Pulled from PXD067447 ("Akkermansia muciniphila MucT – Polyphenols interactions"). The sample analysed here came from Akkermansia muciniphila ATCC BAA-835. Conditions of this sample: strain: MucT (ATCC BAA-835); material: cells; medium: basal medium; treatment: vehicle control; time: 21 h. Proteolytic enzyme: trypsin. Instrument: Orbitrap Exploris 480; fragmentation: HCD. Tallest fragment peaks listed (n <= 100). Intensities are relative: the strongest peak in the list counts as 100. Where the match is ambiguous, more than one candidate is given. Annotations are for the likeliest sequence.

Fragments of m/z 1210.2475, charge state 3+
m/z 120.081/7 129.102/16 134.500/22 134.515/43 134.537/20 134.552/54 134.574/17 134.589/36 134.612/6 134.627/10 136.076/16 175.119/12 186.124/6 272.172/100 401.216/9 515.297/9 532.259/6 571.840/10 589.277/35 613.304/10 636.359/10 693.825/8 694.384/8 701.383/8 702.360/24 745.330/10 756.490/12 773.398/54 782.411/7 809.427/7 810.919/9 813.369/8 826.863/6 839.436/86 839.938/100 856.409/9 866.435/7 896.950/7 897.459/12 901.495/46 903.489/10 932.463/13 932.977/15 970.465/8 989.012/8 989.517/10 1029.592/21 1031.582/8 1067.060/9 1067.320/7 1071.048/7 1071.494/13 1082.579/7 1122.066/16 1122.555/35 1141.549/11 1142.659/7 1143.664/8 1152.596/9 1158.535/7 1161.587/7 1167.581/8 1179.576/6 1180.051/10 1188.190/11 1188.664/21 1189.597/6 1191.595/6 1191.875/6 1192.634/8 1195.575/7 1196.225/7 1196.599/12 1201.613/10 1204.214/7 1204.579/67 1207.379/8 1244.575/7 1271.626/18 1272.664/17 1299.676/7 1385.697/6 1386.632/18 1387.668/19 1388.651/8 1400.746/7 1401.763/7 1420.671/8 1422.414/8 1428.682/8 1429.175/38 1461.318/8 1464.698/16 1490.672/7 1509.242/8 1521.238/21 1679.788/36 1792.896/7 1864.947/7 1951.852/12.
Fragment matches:
mz,ion
136.076,immonium Y
175.119,y1
186.124,a2
272.172,y2
401.216,y3
515.297,y9++
532.259,y4
571.840,y10++
589.277,y5
613.304,b5
636.359,y11++
693.825,b12++
702.360,y6
745.330,b13++
773.398,y7
782.411,y13++
810.919,y14++
826.863,b14++
839.436,y15++
839.938,y15++ isotope
856.409,b7
896.950,y16++
897.459,y16++ isotope
901.495,y8
932.463,y17++
970.465,b8
989.012,y18++
989.517,y18++ isotope
1029.592,y9
1071.494,b9
1122.066,y20++
1142.659,y10
1143.664,y10 isotope
1158.535,b10
1179.576,y21++
1204.579,prec-NH3+++
1271.626,b11
1386.632,b12
1400.746,y12
1428.682,b25++
1792.896,y16
1951.852,b17
Peptide call: NVNREGWNTSIDCYLADGGYEELKKALGMEPR
Probability: 99%
Chemical formula: C156H242N44O52S2 | Theoretical neutral mass: 3627.7086 Da | Mass error: +3.3 ppm | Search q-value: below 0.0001 | Residues whose order the peaks leave open: N1-E5, G6-W7